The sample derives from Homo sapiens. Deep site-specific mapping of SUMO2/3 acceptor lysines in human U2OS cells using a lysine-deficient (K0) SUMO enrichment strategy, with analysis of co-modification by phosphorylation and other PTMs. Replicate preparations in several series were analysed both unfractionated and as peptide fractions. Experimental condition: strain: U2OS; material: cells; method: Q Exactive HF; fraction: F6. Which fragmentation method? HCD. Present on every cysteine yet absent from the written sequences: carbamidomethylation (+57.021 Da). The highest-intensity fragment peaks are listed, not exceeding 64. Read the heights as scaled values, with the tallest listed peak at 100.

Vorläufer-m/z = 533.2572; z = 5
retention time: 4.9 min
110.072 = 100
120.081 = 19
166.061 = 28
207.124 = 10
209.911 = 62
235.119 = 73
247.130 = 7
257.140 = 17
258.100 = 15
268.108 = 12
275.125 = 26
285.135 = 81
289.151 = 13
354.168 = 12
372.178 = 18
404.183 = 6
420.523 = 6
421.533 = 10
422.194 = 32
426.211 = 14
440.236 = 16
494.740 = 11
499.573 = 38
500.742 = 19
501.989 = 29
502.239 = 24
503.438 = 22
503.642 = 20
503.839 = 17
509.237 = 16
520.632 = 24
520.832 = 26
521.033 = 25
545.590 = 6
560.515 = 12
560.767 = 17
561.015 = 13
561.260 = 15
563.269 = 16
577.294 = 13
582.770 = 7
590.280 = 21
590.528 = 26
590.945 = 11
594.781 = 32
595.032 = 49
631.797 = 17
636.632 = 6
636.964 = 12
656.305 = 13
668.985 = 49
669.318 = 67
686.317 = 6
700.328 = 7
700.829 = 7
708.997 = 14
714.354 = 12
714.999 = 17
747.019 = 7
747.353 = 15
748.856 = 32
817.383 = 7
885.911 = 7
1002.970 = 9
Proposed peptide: [+42.0106]-VGAGPYAHHPHPHHHHHHHHAGR
Chance of being right: 99%
Other possibilities: none
Chemical formula: C118H156N48O26
Intensity explained: 35%
Peak assignments:
y4	440.236
y5	577.294
y5^2+	289.151
y6	714.354
y7^2+	426.211
y8^2+	494.740
y9^2+	563.269
y10^2+	631.797
y10^3+	421.533
y11^2+	700.328
y12^2+	748.856
y12^3+	499.573
y13^2+	817.383
y16^2+	1002.970
y16^3+	668.985
y18^3+	747.019
b13^2+	700.829
int. HHP	372.178
int. HHPH	509.237
H immonium	110.072
y16^3+ isotope	669.318
y18^3+ isotope	747.353